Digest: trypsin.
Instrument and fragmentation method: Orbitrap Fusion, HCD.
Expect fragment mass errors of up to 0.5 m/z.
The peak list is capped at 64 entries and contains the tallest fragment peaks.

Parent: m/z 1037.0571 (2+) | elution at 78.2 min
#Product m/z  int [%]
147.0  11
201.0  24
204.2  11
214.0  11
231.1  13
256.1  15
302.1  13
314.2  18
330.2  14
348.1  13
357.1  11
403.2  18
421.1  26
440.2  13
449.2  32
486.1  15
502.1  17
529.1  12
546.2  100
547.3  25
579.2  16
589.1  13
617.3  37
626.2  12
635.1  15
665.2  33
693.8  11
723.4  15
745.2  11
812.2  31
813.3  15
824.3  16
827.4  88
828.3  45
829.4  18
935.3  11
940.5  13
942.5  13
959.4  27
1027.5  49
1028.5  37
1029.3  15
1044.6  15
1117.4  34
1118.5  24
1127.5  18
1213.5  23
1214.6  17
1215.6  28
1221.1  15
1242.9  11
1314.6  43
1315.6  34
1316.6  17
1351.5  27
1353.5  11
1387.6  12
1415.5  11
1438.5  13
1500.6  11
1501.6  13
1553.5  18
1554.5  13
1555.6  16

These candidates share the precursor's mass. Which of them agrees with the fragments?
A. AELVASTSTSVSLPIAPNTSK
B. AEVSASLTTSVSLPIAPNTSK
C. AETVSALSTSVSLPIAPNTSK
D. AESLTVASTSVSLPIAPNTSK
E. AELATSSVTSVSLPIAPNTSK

Candidate E: AELATSSVTSVSLPIAPNTSK.

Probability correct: 99%
Peak annotations: y5+ = 546.2 | y8+ = 827.4 | y10+ = 1027.5 | y8+ isotope = 828.3 | y13+ = 1314.6 | y6+ = 617.3 | y13+ isotope = 1315.6 | y4+ = 449.2 | y5+ isotope = 547.3 | b2+ = 201.0 | y12+ = 1213.5 | b3+ = 314.2 | y12+ isotope = 1214.6 | b5+ = 486.1 | y9+ = 940.5 | y15+ isotope = 1501.6 | y5-NH3+ = 529.1 | y15+ = 1500.6 | a4+ = 357.1 | y1+ = 147.0